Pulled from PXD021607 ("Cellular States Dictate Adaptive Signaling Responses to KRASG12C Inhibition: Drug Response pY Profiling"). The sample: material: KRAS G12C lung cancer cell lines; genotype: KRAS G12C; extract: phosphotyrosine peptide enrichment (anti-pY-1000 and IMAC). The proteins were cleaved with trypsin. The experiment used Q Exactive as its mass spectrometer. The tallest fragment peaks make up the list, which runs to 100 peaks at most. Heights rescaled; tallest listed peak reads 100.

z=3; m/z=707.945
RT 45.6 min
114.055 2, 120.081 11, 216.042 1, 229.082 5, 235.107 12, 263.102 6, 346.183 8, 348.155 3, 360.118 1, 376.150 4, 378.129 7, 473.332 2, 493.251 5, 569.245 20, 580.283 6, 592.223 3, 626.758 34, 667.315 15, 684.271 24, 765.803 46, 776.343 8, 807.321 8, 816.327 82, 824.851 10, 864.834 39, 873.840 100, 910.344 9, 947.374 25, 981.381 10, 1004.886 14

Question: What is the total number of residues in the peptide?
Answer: It contains 18 residues.

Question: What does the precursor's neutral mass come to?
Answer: 2120.813 Da, found by subtracting 1.00728 from the m/z and multiplying the difference by 3.

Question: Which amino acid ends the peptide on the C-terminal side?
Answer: Residue: arginine (R).

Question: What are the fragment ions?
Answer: y4 346.18 | y5 493.25 | y6 580.28 | y7 667.32 | y8 910.34 | y9 981.38 | y10 2+ 569.25 | y11 2+ 626.76 | y12 2+ 684.27 | y13 2+ 765.80 | y14 2+ 816.33 | y15 2+ 873.84 | y16 2+ 947.37 | y17 2+ 1004.89 | b1 114.06 | b2 229.08 | b3 376.15 | b5 592.22 | y14-H2O 2+ 807.32 | y15-H2O 2+ 864.83 | a3 348.16 | SF internal 235.11 | DF internal 263.10 | DFD internal 378.13 | Imm-F 120.08 | Imm-Y(ph) 216.04

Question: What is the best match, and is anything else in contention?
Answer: (ac)-ADFDTYDDRAY(ph)SSFGGGR (99%)

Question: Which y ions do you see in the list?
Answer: y4, y5, y6, y7, y8, y9, y10, y11, y12, y13, y14, y15, y16 and y17.

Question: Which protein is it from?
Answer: Eukaryotic translation initiation factor 4H (EIF4H, Q15056), residues 2 to 19.